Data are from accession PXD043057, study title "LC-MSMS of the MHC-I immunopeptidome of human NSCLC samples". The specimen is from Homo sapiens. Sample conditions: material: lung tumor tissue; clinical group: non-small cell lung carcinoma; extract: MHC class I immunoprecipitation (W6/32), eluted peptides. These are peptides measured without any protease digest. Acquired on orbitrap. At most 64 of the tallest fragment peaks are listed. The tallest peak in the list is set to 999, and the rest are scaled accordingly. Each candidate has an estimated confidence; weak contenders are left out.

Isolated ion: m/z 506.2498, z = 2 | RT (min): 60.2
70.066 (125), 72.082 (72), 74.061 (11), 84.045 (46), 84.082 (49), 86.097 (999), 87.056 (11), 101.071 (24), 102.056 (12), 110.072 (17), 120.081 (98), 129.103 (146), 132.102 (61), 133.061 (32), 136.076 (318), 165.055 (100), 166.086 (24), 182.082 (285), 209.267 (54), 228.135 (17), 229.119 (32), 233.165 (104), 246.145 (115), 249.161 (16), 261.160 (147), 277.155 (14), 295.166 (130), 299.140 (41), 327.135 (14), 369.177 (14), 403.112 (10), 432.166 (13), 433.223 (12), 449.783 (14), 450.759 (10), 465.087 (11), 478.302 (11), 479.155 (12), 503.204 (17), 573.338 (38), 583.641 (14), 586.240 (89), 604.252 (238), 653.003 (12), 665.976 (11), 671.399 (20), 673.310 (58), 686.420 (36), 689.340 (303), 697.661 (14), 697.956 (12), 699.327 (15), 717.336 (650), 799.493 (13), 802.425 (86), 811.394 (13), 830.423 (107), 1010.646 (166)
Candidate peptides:
1) GRCDATILY 99%
Mods: none | Molecular formula: C43H70N12O14S | Monoisotopic mass: 1010.4855 Da | Error: -0.5 ppm | Share of listed intensity explained: 64% | Backbone bonds with an ion: 5 of 8 | Species: Homo sapiens | Order not fixed by the main ion series: G1-D4
Interpreted peaks: y1 = 182.082; y2 = 295.166; b4 = 432.166; b5 = 503.204; b6 = 604.252; b7 = 717.336; b8 = 830.423; y2-18 = 277.155; b6-18 = 586.240; b7-18 = 699.327; a7 = 689.340; a8 = 802.425; Imm-T = 74.061; Imm-L/I = 86.097; Imm-Y = 136.076